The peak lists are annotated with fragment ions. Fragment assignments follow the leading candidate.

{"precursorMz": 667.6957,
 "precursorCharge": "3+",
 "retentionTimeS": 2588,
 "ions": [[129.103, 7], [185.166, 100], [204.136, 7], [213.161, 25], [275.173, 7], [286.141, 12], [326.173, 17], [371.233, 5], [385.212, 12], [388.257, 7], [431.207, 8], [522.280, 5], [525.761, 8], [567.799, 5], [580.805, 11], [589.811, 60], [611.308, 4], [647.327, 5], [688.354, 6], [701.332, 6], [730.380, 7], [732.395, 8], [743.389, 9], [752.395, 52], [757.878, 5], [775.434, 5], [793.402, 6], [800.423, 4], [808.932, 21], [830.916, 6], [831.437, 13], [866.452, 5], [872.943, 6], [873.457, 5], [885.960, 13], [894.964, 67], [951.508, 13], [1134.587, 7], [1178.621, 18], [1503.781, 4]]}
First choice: not identified
Observed mass: 2000.065 Da

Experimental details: The sample derives from Acididesulfobacillus acetoxydans. Conditions of this sample: strain: DSM 29876; material: cells; medium: anoxic basal medium with glycerol and yeast extract; time: mid-exponential phase; treatment: nitrate as electron acceptor (20 mM nitrate). Protease: trypsin. These are HCD spectra acquired on Orbitrap Exploris 480.